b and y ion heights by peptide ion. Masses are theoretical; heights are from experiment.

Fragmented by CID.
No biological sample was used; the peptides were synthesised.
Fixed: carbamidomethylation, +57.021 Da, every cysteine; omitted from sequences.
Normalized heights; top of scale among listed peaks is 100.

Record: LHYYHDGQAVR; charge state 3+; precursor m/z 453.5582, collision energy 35
175.119	2 <y1>
251.150	24 <b2>
345.224	4 <y3>
357.672	9 <b5^2>
391.699	18 <y7^2>
414.214	4 <b3>
443.696	5 <b7^2>
473.283	11 <y4>
507.725	4 <b8^2>
530.305	13 <y5>
543.244	4 <b9^2>
554.762	100 <y9^2>
577.277	1 <b4>
592.778	1 <b10^2>
623.292	14 <y10^2>
645.331	14 <y6>
782.390	2 <y7>

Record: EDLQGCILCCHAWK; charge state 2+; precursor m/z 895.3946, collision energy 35
333.192	8 <y2>
358.161	8 <b3>
404.229	7 <y3>
486.219	7 <b4>
541.288	9 <y4>
543.241	1 <b5>
544.262	2 <y8^2>
652.788	17 <y10^2>
693.784	3 <b11^2>
701.319	25 <y5>
703.272	5 <b6>
716.818	10 <y11^2>
729.302	3 <b12^2>
773.360	100 <y12^2>
816.356	10 <b7>
822.342	14 <b13^2>
830.873	9 <y13^2>
861.349	69 <y6>
929.440	7 <b8>
974.434	64 <y7>
1087.518	33 <y8>
1089.470	7 <b9>
1247.548	18 <y9>
1249.501	3 <b10>
1304.570	61 <y10>
1386.560	9 <b11>
1432.628	4 <y11>
1457.597	18 <b12>
1643.676	9 <b13>

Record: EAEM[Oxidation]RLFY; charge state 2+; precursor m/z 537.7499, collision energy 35
182.081	90 <y1>
201.087	3 <b2>
329.150	80 <y2>
330.130	11 <b3>
373.189	5 <y5^2>
437.710	54 <y6^2>
442.234	5 <y3>
447.213	100 <b7^2>
473.229	3 <y7^2>
477.165	2 <b4>
598.335	15 <y4>
633.266	5 <b5>
745.370	11 <y5>
746.350	43 <b6>
874.413	11 <y6>
893.419	75 <b7>